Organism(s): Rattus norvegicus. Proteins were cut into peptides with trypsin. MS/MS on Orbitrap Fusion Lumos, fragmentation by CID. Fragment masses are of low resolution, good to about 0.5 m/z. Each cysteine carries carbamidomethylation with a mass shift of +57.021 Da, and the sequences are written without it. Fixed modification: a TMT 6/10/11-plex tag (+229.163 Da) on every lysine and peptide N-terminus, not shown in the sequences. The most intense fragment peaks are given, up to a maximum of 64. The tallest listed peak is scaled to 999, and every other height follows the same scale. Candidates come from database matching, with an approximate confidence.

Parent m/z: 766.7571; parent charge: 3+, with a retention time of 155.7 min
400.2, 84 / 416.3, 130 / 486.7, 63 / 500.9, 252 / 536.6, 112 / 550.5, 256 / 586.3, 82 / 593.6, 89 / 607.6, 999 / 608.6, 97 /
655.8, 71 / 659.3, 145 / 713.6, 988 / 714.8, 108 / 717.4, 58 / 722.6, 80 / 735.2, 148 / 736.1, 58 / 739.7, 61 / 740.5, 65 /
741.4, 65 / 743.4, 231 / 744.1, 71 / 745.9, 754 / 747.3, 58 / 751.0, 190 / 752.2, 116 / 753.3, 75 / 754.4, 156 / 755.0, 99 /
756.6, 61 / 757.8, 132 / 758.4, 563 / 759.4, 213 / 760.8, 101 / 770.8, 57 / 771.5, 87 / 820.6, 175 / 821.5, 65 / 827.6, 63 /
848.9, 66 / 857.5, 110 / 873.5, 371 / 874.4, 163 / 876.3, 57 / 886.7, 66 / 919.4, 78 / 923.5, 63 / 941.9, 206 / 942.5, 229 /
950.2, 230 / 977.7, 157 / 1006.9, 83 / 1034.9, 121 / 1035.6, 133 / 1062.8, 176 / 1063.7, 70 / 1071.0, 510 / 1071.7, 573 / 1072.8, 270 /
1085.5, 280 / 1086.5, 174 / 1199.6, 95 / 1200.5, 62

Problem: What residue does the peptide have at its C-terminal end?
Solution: Residue: arginine (R).

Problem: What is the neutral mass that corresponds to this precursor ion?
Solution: Take the m/z, subtract 1.00728, multiply what remains by 3, and you get 2297.249 Da.

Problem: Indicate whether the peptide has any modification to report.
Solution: No, none to report.

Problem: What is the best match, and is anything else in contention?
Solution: GLWGKVNPDDVGGEALGR (confident, 99%)

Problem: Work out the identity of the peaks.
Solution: 400.2 is b2, 416.3 is y4, 500.9 is b5 2+, 550.5 is b6 2+, 586.3 is b3, 607.6 is b7 2+, 655.8 is b8 2+, 659.3 is y7, 713.6 is b9 2+, 740.5 is y8-H2O, 758.4 is y8, 759.4 is y8 iso1, 760.8 is parent-H2O 3+, 770.8 is b10 2+, 820.6 is b11 2+, 873.5 is y9, 874.4 is y9 iso1, 950.2 is y16 2+, 977.7 is b15 2+, 1006.9 is y17 2+, 1062.8 is b17 2+, 1071.7 is a6, 1085.5 is y11, 1086.5 is y11 iso1, 1199.6 is y12, 1200.5 is y12 iso1

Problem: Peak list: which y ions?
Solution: y4, y7, y8, y9, y11, y12, y16 and y17.

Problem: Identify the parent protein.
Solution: Hemoglobin subunit beta-1 (Hbb, P02091), residues 14 to 31; it is shared, with other genes numbering 1.

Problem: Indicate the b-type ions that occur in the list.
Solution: b2, b3, b5, b6, b7, b8, b9, b10, b11, b15 and b17.